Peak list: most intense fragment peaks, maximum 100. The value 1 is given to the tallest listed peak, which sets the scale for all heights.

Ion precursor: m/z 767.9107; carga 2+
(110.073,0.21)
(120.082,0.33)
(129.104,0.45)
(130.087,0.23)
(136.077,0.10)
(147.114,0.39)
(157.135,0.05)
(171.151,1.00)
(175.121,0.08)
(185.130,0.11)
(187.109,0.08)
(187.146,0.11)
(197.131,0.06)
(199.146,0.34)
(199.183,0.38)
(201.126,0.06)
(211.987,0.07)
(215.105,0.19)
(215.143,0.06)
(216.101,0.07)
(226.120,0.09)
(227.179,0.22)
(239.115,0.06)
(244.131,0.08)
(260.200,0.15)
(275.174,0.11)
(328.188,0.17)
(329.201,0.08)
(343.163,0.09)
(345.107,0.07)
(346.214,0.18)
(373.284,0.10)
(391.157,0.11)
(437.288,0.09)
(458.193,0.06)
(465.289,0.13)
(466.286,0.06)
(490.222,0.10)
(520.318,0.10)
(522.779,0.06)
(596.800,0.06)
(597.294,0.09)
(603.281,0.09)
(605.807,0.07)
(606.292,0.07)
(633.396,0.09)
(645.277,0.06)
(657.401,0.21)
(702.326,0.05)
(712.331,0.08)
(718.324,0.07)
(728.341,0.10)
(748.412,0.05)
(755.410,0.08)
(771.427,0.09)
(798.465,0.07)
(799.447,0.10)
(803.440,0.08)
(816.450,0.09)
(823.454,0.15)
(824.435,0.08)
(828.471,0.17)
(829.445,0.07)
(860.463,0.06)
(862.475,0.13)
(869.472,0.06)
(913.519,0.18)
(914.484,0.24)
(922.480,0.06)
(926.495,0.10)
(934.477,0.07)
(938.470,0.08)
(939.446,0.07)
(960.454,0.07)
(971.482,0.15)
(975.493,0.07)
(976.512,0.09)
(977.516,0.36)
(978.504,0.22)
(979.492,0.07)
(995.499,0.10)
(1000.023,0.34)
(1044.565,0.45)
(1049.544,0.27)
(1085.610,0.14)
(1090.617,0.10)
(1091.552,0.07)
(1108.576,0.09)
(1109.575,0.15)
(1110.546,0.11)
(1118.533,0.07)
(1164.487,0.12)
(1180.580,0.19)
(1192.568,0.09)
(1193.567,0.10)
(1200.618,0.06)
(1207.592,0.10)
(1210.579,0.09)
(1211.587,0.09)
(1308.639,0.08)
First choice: DVIYPMAVVATAER, 35%; else other, 65%
Assignments: 175.121: y1+, 816.450: y8+, 1044.565: y10+, 522.779: y10++, 1207.592: y11+, 215.105: b2+, 328.188: b3+, 798.465: y8-H2O+, 799.447: y8-NH3+, 187.109: a2+, 136.077: Y immonium

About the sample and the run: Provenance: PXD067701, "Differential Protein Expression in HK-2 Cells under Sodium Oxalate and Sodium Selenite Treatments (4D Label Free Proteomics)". The sample is from Homo sapiens. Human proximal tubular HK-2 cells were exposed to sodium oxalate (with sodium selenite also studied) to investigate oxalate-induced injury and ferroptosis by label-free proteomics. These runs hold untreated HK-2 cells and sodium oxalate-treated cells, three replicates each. Urea lysis, FASP trypsin digestion; nanoLC (EASY nLC 1200, 30 cm C18, 150 min gradient) on Q Exactive HF-X, data-dependent acquisition, HCD top 60. Conditions of this sample: strain: HK-2; material: cells; treatment: sodium oxalate. The enzyme used for digestion was trypsin. Fragment ions were generated by HCD.